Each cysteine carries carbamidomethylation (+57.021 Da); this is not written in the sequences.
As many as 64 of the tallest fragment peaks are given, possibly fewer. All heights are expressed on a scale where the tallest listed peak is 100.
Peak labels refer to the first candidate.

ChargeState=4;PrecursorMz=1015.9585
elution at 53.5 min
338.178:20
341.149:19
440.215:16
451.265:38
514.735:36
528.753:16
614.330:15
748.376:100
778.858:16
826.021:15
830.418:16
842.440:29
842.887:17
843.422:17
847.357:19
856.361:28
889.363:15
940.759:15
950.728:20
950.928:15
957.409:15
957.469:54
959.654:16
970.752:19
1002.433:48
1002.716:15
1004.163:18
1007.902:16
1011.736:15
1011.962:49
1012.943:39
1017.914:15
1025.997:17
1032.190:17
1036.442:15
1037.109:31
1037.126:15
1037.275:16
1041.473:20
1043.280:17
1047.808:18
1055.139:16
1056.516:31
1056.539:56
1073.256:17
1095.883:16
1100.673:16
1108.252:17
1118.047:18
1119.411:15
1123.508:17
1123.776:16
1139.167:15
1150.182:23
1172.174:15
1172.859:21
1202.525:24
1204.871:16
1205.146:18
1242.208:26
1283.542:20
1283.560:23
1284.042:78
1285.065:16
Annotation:
451.265 → y_3
614.330 → y_4
842.440 → y_6
957.469 → y_7
1056.539 → y_8
748.376 → y_13^2
514.735 → b_9^2
1283.542 → b_21^2
1002.433 → b_26^3
341.149 → PEGG internal
440.215 → YIY internal
Peptide: HMMSNSINIVDNQAQYQHMCYPEGGVVDDLYIYR
Confidence: 60%
Lower-ranked matches: none of these (40%)

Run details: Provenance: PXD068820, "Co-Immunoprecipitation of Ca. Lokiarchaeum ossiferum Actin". The sample is from Candidatus Lokiarchaeum ossiferum. Experimental condition: material: formaldehyde-crosslinked cell lysate; treatment: IgG beads (control); extract: immunoprecipitation, on-bead digest. Proteins were cut into peptides with trypsin. The instrument used was timsTOF HT.